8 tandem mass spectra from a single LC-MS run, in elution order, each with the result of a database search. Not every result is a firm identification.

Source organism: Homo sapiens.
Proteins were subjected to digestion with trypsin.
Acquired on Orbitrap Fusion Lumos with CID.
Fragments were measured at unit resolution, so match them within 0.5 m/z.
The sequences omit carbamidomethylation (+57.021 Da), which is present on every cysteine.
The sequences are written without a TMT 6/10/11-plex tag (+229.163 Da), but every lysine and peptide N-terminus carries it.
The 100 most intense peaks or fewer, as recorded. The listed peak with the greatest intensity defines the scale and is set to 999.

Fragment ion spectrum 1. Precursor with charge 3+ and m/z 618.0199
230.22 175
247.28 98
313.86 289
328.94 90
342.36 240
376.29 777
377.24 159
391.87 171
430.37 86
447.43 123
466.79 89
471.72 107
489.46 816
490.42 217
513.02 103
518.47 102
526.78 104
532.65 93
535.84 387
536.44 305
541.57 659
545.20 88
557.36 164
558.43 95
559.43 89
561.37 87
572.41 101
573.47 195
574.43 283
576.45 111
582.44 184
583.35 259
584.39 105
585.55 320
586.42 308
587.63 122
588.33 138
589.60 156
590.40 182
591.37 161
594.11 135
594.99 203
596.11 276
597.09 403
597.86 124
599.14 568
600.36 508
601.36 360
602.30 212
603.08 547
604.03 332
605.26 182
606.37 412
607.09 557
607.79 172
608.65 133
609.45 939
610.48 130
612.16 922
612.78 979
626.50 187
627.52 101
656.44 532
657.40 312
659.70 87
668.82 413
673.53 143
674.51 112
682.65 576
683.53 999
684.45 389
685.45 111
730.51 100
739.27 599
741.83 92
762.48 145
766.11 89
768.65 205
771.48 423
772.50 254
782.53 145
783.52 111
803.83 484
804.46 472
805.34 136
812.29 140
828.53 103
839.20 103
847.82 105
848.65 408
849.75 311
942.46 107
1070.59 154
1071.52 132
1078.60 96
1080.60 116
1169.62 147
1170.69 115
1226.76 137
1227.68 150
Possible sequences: {"VNNVN[Deamidated]GNQVGHLK": 0.95}
Fragment matches: 376.29: y1, 489.46: y2, 626.50: y3, 313.86: y3^2, 683.53: y4, 782.53: y5, 513.02: y7^2, 541.57: y8^2, 599.14: y9^2, 762.48: y12^2, 557.36: b3, 656.44: b4, 771.48: b5, 828.53: b6, 942.46: b7, 471.72: b7^2, 1070.59: b8, 535.84: b8^2, 1169.62: b9, 585.55: b9^2, 1226.76: b10, 682.65: b11^2, 739.27: b12^2, 673.53: b11-H2O^2, 342.36: y4^2 or y7^3, 612.16: parent-H2O^3, 377.24: y1 isotope, 490.42: y2 isotope, 627.52: y3 isotope, 684.45: y4 isotope, 772.50: b5 isotope, 1071.52: b8 isotope, 1170.69: b9 isotope

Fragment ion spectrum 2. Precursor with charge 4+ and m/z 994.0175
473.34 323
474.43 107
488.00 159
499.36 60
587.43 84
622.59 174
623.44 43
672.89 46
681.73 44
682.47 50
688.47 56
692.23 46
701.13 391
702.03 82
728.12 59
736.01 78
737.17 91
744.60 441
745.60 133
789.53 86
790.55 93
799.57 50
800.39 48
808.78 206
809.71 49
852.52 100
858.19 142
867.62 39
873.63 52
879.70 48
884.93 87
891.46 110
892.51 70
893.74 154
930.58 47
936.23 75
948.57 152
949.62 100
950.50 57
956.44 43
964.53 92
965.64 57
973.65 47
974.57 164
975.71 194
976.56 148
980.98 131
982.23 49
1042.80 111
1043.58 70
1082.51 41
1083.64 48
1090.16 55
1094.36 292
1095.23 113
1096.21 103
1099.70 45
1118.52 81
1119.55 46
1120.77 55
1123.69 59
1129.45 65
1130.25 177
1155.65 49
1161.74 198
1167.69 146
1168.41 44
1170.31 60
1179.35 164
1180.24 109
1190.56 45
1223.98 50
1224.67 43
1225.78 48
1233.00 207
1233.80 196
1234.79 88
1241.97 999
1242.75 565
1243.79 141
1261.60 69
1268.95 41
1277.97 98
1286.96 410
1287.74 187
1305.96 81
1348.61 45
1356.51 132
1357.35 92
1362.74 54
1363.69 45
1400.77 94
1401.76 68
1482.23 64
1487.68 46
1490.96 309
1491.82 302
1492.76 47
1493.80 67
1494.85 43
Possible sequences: {"STPSTSTTPTATQPTSLGQLAVQSPGQSNQTTNPK as its M+1 isotope": 0.30, "STPSTSTTPTATQPTSLGQLAVQSPGQSN[Deamidated]QTTNPK": 0.30, "STPSTSTTPTATQPTSLGQLAVQSPGQSNQ[Deamidated]TTNPK": 0.10, "STPSTSTTPTATQPTSLGQLAVQSPGQ[Deamidated]SNQTTNPK": 0.10}
Fragment matches (first sequence): 473.34: y2, 587.43: y3, 688.47: y4, 789.53: y5, 1118.52: y8, 1400.77: y11, 701.13: y11^2, 1487.68: y12, 744.60: y12^2, 858.19: y14^2, 893.74: y15^2, 1042.80: y18^2, 1241.97: y22^2, 1305.96: y23^2, 1356.51: y24^2, 1490.96: y27^2, 790.55: b6, 891.46: b7, 1190.56: b10, 1261.60: b11, 1362.74: b12, 973.65: b18^2, 1094.36: b20^2, 1179.35: b22^2, 1286.96: b24^2, 974.57: b8-H2O, 964.53: b18-H2O^2 or a8, 474.43: y2 isotope, 892.51: b7 isotope, 1119.55: y8 isotope, 1401.76: y11 isotope

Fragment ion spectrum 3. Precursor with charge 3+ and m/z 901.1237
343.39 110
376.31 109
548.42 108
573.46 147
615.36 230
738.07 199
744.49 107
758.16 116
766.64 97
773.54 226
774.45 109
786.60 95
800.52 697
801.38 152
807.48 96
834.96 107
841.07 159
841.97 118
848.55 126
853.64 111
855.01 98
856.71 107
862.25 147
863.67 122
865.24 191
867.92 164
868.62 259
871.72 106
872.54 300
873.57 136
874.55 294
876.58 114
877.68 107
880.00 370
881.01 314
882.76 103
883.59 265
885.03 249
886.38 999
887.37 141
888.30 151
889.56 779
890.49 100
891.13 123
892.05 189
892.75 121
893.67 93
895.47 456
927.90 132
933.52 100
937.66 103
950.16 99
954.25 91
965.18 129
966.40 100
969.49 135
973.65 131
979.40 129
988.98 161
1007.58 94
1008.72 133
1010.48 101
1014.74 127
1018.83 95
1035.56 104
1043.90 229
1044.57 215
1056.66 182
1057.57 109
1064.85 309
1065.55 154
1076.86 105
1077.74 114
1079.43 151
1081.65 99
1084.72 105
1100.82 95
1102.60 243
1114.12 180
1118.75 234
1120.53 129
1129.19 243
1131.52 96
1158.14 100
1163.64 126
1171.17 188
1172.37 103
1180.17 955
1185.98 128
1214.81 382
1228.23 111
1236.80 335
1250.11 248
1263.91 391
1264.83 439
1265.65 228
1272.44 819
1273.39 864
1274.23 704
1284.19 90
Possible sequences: {"LTETVVTEYLNSGNANEAVNGVR, carrying a sodium ion in place of a proton (+21.982 Da) at an undetermined site": 0.90}
Fragment matches: 615.36: y6, 1065.55: y10, 800.52: y15^2, 865.24: y16^2, 965.18: y18^2, 1014.74: y19^2, 1064.85: y20^2, 1180.17: y22^2, 343.39: b1, 573.46: b3, 773.54: b5, 872.54: b6, 973.65: b7, 1102.60: b8, 1129.19: b19^2, 1214.81: b21^2, 1263.91: b22^2, 895.47: parent-H2O^3, 774.45: b5 isotope, 873.57: b6 isotope

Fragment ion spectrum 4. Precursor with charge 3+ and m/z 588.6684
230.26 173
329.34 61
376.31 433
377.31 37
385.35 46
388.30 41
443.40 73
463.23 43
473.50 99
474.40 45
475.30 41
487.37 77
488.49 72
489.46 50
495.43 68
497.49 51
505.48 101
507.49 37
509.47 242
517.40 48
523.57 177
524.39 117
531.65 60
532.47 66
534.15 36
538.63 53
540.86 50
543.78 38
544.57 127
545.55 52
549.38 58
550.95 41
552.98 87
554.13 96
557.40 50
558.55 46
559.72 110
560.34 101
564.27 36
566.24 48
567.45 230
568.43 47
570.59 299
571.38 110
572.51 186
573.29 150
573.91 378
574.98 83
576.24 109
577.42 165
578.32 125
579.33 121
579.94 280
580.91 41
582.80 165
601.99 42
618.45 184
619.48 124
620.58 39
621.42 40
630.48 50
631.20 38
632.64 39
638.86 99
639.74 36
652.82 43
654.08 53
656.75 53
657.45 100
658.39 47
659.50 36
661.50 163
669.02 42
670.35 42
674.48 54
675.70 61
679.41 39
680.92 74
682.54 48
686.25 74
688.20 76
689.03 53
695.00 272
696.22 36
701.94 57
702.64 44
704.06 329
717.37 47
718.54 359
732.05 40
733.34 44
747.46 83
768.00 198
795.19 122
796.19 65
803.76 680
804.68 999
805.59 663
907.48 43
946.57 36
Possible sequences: unidentified

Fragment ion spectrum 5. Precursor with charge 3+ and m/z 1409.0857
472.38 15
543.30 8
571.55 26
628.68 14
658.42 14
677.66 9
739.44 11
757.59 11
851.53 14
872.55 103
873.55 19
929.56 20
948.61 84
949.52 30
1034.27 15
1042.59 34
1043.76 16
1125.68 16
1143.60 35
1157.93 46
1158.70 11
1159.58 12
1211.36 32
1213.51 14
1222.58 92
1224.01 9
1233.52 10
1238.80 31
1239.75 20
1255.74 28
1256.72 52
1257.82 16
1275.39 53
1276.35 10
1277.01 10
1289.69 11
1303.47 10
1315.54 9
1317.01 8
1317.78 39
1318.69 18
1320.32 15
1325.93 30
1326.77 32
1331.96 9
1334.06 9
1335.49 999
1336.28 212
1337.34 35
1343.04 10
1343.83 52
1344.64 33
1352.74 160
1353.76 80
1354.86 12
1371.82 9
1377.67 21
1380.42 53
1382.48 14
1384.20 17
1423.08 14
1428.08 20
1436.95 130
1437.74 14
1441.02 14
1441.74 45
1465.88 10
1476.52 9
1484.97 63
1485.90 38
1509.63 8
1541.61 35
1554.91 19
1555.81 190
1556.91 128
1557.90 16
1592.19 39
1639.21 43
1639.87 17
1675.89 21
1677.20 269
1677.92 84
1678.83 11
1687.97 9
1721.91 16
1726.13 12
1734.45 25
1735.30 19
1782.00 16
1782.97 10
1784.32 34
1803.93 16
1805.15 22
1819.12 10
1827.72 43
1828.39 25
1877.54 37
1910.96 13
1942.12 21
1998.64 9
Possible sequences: {"LEVSVDGLTLSPDPEERPGAEGAPLLPPPLPPPSPPGSGR as its M+1 isotope": 0.99}
Fragment matches: 948.61: y10, 1255.74: y13, 1352.74: y14, 1675.89: y17, 1157.93: y24^2, 1222.58: y25^2, 1335.49: y27^2, 1441.74: y29^2, 1484.97: y30^2, 1541.61: y31^2, 1677.20: y34^2, 1734.45: y35^2, 872.55: b6, 929.56: b7, 1042.59: b8, 1143.60: b9, 1256.72: b10, 1343.83: b11, 1555.81: b13, 1211.36: b21^2, 1275.39: b23^2, 1380.42: b25^2, 1436.95: b26^2, 873.55: b6 isotope, 949.52: y10 isotope, 1043.76: b8 isotope, 1257.82: b10 isotope, 1344.64: b11 isotope, 1353.76: y14 isotope, 1556.91: b13 isotope

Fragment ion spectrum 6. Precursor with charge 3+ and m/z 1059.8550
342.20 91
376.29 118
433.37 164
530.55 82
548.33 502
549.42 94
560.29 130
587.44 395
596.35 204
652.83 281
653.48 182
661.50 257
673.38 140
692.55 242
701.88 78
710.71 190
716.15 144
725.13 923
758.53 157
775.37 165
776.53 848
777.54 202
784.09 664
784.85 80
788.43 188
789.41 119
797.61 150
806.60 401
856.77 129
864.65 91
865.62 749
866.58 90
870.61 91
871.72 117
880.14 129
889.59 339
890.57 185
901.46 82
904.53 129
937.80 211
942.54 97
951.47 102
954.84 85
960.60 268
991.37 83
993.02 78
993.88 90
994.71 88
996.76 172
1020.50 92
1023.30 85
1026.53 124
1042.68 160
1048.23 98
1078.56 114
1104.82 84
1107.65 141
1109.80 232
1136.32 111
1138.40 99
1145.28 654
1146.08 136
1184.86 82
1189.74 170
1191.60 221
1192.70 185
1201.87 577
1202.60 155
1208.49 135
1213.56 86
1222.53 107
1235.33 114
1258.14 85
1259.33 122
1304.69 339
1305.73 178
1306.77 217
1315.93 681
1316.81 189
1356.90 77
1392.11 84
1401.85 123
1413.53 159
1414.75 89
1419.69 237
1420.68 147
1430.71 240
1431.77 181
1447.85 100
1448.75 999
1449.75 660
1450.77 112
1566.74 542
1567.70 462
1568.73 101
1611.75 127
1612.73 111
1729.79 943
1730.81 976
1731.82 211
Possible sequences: {"LM[Oxidation]SDPDSSIIDFYPEDFAIDLN[Deamidated]GK": 0.98}
Fragment matches: 376.29: y1, 433.37: y2, 548.33: y3, 661.50: y4, 776.53: y5, 889.59: y6, 960.60: y7, 1107.65: y8, 1222.53: y9, 1448.75: y11, 725.13: y11^2, 1611.75: y12, 806.60: y12^2, 880.14: y13^2, 937.80: y14^2, 904.53: b6, 1078.56: b8, 1191.60: b9, 1304.69: b10, 1419.69: b11, 1566.74: b12, 784.09: b12^2, 1729.79: b13, 865.62: b13^2, 1109.80: b17^2, 1145.28: b18^2, 1201.87: b19^2, 1259.33: b20^2, 1315.93: b21^2, 1401.85: b23^2, 942.54: y7-H2O, 1306.77: b21-H2O^2, 549.42: y3 isotope, 777.54: y5 isotope, 890.57: y6 isotope, 1192.70: b9 isotope, 1305.73: b10 isotope, 1420.68: b11 isotope, 1449.75: y11 isotope, 1567.70: b12 isotope, 1612.73: y12 isotope, 1730.81: b13 isotope

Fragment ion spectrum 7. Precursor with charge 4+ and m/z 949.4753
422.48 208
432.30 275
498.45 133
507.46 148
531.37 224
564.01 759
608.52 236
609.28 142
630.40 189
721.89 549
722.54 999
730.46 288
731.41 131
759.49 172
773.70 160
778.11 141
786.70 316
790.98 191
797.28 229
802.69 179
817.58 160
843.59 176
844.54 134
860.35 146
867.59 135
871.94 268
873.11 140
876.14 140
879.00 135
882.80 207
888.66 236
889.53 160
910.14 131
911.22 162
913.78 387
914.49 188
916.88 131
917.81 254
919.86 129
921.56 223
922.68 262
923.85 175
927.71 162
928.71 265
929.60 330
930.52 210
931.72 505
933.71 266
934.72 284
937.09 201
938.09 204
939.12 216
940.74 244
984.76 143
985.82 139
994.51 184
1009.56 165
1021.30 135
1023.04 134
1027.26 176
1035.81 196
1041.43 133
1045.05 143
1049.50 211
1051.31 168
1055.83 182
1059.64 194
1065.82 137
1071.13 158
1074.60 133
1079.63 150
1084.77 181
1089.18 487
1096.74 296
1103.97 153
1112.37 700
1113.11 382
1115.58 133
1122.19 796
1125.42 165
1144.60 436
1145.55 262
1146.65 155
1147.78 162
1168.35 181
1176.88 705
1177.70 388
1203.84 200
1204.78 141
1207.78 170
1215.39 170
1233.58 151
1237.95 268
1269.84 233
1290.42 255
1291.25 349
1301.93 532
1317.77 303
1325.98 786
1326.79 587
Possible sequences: {"ASGATILSTLANLEGEETFEAAMLGQ[Deamidated]AEEVVQER": 0.30, "ASGATILSTLAN[Deamidated]LEGEETFEAAMLGQAEEVVQER": 0.05}
Fragment matches (first sequence): 432.30: y3, 531.37: y4, 630.40: y5, 759.49: y6, 888.66: y7, 1112.37: y20^2, 1176.88: y21^2, 1233.58: y22^2, 730.46: b6, 843.59: b7, 1144.60: b10, 994.51: b18^2, 1203.84: b22^2, 1325.98: b24^2 or y24^2, 731.41: b6 isotope, 889.53: y7 isotope

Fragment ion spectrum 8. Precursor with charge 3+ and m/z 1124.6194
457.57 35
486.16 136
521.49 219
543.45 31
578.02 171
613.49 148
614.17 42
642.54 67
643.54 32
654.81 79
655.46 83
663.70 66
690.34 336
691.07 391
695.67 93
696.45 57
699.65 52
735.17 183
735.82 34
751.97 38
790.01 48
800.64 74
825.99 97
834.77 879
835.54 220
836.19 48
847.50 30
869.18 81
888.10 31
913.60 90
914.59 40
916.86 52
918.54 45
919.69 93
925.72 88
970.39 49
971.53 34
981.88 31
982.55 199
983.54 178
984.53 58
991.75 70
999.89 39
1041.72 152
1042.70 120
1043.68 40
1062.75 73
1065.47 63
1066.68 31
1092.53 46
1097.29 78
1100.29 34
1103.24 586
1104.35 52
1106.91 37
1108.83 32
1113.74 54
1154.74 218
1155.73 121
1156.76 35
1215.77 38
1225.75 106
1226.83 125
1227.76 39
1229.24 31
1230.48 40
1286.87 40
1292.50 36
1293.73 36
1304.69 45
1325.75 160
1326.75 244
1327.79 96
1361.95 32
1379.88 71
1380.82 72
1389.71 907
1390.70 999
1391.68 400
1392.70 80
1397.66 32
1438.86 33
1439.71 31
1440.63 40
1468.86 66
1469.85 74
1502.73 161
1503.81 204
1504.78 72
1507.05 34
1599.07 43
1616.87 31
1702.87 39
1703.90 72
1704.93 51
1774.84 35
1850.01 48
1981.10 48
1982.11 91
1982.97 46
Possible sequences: {"ELAVSALGAIATAAQASLLPYFPAIM[Oxidation]EHLR as its M+2 isotope": 0.95}
Fragment matches: 982.55: y8, 1389.71: y11, 695.67: y11^2, 1502.73: y12, 751.97: y12^2, 1702.87: y14, 1108.83: y20^2, 1229.24: y23^2, 543.45: b3, 642.54: b4, 913.60: b7, 1041.72: b9, 521.49: b9^2, 1154.74: b10, 578.02: b10^2, 1225.75: b11, 613.49: b11^2, 1326.75: b12, 1468.86: b14, 735.17: b14^2, 834.77: b16^2, 1981.10: b19, 1379.88: b13-H2O, 790.01: b15-H2O^2, 869.18: b17-H2O^2, 925.72: b18-H2O^2, 643.54: b4 isotope, 914.59: b7 isotope, 1042.70: b9 isotope, 1155.73: b10 isotope, 1327.79: b12 isotope, 1469.85: b14 isotope